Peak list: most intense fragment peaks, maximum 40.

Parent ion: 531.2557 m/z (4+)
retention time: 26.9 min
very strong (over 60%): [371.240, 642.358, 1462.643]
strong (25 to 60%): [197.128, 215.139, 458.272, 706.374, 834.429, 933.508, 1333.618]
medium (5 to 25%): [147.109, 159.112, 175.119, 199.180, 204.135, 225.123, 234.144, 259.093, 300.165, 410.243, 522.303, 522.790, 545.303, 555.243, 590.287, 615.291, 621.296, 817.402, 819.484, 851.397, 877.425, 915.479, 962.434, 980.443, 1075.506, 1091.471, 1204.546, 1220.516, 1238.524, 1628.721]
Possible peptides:
1) ELEEEVRAHEEEPSSPVR 0.90
Molecular formula: C88H140N26O35
Intensity explained: 47%
Bond coverage: 5 of 17
Protein match: Uncharacterized protein (SMACR_08461, A0A8S8ZEN4)
Measured neutral mass: 2120.994 Da
Peak labels:
| m/z | ion |
|---|---|
| 175.119 | y1 |
| 197.128 | int. PV |
| 215.139 | a2 |
| 225.123 | b2-H2O |
| 259.093 | int. EE |
| 371.240 | y3 |
| 458.272 | y4 |
| 545.303 | y5 |
| 642.358 | y6 |
| 1462.643 | b12-H2O |

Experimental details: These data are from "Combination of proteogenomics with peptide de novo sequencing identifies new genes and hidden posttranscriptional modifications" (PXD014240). Sample organism: Sordaria macrospora. Recorded for this sample: strain: R19027 (wild type); genotype: wild type; genome: PRJNA391581; material: mycelium; time: 7 days; medium: BMM liquid medium; method: trypsin digestion, pH 8. The peptides come from proteins digested with trypsin.